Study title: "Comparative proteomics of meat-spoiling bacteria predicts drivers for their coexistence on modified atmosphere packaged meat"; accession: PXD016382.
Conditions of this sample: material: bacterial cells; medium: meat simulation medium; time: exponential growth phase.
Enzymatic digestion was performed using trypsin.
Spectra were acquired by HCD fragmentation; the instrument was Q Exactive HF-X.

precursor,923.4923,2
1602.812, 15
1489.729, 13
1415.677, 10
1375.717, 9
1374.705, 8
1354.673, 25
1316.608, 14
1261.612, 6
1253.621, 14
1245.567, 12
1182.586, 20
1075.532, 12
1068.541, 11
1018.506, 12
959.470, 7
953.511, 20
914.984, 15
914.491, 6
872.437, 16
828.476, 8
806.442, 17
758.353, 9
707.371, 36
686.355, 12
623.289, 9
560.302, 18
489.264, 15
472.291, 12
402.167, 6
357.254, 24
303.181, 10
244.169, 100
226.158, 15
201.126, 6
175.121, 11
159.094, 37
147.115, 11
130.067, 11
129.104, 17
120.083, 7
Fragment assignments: 147.115: y1 +K, 244.169: y2 +P, 357.254: y3 +L, 828.476: y7, 758.353: b8, 1018.506: b10 +FL, 1075.532: b11 +G, 1261.612: b12 +W, 1374.705: b13 +I, 1489.729: b14 +D, 1602.812: b15 +L, 129.104: y1-H2O, 226.158: y2-H2O, 914.491: precursor-H2O 2+, 914.984: precursor-NH3 2+, 120.083: imm F, 159.094: imm W, 1375.717: b13 iso1
Call: KGTGQGNDFLGWIDLPK
Assignment confidence: 99%
Modified residues: none | Chemical formula: C84H128N22O25 | Bond coverage: 8 of 16 | Source protein: Glucose-6-phosphate isomerase (pgi, A0AAW9K0W1) | Position in protein: 36-52 | Organism: Carnobacterium maltaromaticum | Neutral mass: 1844.970 Da | Residues the ladder does not order: K1-D8, F9-L10
Another precursor seems to contribute: LREDATWSNGDAVTANDFVFAWQR, 3+, precursor 923.78. Ions: 175.121: y1, 303.181: y2, 489.264: y3, 560.302: y4, 686.355: b6, 707.371: y5, 806.442: y6, 872.437: b7, 953.511: y7, 959.470: b8, 1068.541: y8, 1182.586: y9, 1245.567: b11, 1253.621: y10, 1316.608: b12, 1354.673: y11, 1415.677: b13